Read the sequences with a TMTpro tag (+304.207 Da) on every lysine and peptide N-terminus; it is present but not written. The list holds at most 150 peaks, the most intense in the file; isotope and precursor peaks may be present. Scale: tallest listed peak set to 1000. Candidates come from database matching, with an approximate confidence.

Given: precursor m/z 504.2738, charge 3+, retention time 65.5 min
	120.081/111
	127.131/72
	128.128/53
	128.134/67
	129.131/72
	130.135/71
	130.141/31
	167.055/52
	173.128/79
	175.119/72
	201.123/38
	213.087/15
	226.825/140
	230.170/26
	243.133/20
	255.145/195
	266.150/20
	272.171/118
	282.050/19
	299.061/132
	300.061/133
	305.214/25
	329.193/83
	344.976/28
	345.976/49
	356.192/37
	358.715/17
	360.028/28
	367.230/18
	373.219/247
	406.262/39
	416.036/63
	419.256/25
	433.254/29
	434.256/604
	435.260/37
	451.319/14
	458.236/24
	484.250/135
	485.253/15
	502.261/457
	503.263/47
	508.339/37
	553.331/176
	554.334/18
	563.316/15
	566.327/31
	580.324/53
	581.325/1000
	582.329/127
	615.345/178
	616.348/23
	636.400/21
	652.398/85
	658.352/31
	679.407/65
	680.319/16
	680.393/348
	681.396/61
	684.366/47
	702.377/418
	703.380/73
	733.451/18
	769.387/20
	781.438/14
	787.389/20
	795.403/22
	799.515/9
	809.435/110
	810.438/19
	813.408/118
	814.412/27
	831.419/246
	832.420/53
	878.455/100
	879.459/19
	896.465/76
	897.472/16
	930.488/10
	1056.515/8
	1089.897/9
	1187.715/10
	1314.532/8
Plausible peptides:
#1 EFVESLETPR, probability 99%
Chemical formula: C61[13C]7H108N14[15N]2O22
Monoisotopic mass: 1509.8000 Da
Interpreted peaks:
175.12  y1+
272.17  y2+
373.22  y3+
502.26  y4+
615.35  y5+
702.38  y6+
831.42  y7+
930.49  y8+
434.26  b1+
581.33  b2+
680.39  b3+
809.44  b4+
896.47  b5+
255.15  y2-NH3+
356.19  y3-NH3+
484.25  y4-H2O+
684.37  y6-H2O+
813.41  y7-H2O+
563.32  b2-H2O+
878.46  b5-H2O+
406.26  a1+
553.33  a2+
652.40  a3+
781.44  a4+
173.13  SL-CO internal
201.12  SL internal
243.13  LE internal
120.08  immonium F
305.21  cleaved tag
127.13  reporter
128.13  reporter
128.13  reporter
129.13  reporter
130.14  reporter
130.14  reporter
435.26  b1+ isotope
485.25  y4-H2O+ isotope
503.26  y4+ isotope
554.33  a2+ isotope
582.33  b2+ isotope
616.35  y5+ isotope
681.40  b3+ isotope
703.38  y6+ isotope
810.44  b4+ isotope
814.41  y7-H2O+ isotope
832.42  y7+ isotope
879.46  b5-H2O+ isotope
897.47  b5+ isotope

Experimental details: Protease: trypsin. Measured on Orbitrap Fusion Lumos.